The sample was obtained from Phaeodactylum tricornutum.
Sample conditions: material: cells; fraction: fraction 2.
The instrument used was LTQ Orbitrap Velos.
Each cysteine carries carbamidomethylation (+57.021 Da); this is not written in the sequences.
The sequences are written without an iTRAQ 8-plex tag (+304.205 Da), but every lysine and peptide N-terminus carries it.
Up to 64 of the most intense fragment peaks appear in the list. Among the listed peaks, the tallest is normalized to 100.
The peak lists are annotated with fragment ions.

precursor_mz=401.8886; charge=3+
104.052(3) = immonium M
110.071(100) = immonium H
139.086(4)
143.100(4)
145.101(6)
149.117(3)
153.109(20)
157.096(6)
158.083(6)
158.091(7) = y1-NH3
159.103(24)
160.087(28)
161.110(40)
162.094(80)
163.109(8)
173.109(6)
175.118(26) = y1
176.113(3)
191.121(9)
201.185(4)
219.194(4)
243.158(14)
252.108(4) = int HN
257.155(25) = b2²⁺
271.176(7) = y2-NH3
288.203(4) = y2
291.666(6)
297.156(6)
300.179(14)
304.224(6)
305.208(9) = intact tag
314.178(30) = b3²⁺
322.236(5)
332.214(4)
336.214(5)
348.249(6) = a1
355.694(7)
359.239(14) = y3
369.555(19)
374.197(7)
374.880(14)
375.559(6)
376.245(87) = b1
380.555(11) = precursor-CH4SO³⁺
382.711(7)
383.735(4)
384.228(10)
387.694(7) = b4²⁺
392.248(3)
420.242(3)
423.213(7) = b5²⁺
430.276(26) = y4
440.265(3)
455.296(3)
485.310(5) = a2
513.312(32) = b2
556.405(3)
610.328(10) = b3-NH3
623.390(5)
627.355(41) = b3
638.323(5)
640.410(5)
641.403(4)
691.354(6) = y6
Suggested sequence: AHNM(ox)AALR [99%]
Mods: oxidation on M4 | Molecular formula: C43[13C]7H86N17[15N]O14S | Precursor mass error: -4.7 ppm | Explained intensity: 52% | Precursor neutral mass: 1202.644 Da | Order not shown by the fragments: none